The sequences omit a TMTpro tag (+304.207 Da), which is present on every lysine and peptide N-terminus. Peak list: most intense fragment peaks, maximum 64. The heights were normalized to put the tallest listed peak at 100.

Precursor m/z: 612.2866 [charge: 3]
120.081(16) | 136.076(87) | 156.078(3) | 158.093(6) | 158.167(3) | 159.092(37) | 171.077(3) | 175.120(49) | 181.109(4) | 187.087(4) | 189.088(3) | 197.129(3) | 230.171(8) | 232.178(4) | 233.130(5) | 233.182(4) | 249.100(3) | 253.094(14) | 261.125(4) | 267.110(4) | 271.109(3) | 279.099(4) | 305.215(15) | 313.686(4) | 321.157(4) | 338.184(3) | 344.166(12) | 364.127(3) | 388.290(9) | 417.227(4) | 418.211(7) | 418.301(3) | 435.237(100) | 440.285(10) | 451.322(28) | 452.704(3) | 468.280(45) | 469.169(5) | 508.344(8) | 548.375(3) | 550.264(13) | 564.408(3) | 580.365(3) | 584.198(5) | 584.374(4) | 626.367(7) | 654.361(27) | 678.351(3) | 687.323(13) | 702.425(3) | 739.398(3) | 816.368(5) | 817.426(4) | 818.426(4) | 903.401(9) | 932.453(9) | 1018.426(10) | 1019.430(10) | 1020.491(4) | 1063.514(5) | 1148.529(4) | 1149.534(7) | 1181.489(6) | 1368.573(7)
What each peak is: 175.120 -> y1 +R; 338.184 -> y2 +Y; 435.237 -> y3 +P; 550.264 -> y4 +D; 687.323 -> y5 +H; 344.166 -> y5 2+; 816.368 -> y6 +E; 903.401 -> y7 +S; 1018.426 -> y8 +D; 1181.489 -> y9 +Y; 468.280 -> b1 +Y; 654.361 -> b2 +W; 817.426 -> b3 +Y; 932.453 -> b4 +D; 1148.529 -> b6 +SE; 158.093 -> y1-NH3; 321.157 -> y2-NH3; 417.227 -> y3-H2O; 418.211 -> y3-NH3; 440.285 -> a1; 626.367 -> a2; 233.130 -> int(PY-CO); 249.100 -> int(EH-H2O); 253.094 -> int(HD); 261.125 -> int(PY); 267.110 -> int(EH); 279.099 -> int(YD); 469.169 -> int(DSEH); 136.076 -> Y immonium; 159.092 -> W immonium; 305.215 -> intact tag; 818.426 -> b3 iso1; 1019.430 -> y8 iso1
First choice: YWYDSEHDPYR (99%)
Monoisotopic mass: 1833.8283 Da
Mass error: +5.3 ppm
Matched intensity: 77%
From protein: Protein transport protein Sec16A (Sec16a, E9QAT4)
Location: 1306-1316
Order not fixed by the main ion series: none

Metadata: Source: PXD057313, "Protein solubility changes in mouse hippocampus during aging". This sample is of Mus musculus origin. Sample conditions: run type: fraction series; material: hippocampus; fraction: 40. The proteins had been digested by trypsin. Instrument = Orbitrap Exploris 480; fragmentation = HCD.